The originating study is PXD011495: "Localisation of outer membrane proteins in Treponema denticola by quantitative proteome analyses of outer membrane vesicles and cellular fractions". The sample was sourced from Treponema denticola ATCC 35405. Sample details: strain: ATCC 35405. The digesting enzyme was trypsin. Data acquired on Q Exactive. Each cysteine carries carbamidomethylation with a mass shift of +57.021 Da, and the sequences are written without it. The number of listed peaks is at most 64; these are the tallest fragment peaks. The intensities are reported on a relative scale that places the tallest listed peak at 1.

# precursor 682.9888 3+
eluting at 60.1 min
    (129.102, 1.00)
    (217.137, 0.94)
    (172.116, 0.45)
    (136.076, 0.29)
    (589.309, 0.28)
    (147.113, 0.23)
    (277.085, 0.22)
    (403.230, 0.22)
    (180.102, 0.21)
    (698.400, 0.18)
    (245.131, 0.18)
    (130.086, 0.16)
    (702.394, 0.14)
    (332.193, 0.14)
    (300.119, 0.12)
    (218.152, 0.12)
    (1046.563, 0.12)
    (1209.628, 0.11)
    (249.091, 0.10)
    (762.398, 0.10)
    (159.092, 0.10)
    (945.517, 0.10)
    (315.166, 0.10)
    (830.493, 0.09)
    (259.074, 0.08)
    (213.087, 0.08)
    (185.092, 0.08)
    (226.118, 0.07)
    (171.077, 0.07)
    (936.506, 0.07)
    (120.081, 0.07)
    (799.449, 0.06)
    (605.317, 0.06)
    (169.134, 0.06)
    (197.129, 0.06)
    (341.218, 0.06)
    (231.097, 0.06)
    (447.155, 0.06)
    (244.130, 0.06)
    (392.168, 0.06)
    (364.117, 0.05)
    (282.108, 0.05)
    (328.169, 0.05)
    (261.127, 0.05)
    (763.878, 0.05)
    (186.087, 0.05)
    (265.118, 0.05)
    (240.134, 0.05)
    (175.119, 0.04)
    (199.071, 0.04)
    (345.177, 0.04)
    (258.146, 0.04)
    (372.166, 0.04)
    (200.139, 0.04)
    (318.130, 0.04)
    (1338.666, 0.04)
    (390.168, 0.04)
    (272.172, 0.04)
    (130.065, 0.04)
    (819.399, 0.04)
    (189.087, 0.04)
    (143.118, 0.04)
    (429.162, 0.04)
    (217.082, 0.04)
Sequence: MLM[+15.9949]ESTEYTDKLWANAK
How sure: likely, 75%
Also possible: M[+15.9949]LMESTEYTDKLWANAK - unlikely, 20%
Protein's organism: Treponema denticola
Neutral mass: 2045.945 Da
Peak labels (best match): 129.102 = y(1)-18 | 130.086 = y(1)-17 | 136.076 = imm Y | 147.113 = y(1) | 159.092 = imm W | 171.077 = internal ST-18 | 186.087 = internal AN | 189.087 = internal ST | 199.071 = internal ES-18 | 200.139 = y(2)-18 | 213.087 = internal TE-18 | 217.082 = internal ES | 217.137 = a(2) | 218.152 = y(2) | 231.097 = internal TE | 244.130 = internal DK | 245.131 = b(2) | 249.091 = internal M[+15.9949]E-28 | 259.074 = internal M[+15.9949]E-18 | 261.127 = internal LM[+15.9949] | 265.118 = internal YT | 277.085 = internal M[+15.9949]E | 300.119 = internal EST-18 | 315.166 = y(3)-17 | 318.130 = internal EST | 328.169 = b(3)-64 | 332.193 = y(3) | 345.177 = internal TDK | 364.117 = internal M[+15.9949]ES | 372.166 = internal WAN | 390.168 = internal LM[+15.9949]E | 392.168 = b(3) | 403.230 = y(4) | 589.309 = y(5) | 605.317 = y(10)^2 | 702.394 = y(6) | 763.878 = y(13)^2 | 819.399 = y(14)-18^2 | 830.493 = y(7) | 945.517 = y(8) | 1046.563 = y(9) | 1209.628 = y(10) | 1338.666 = y(11)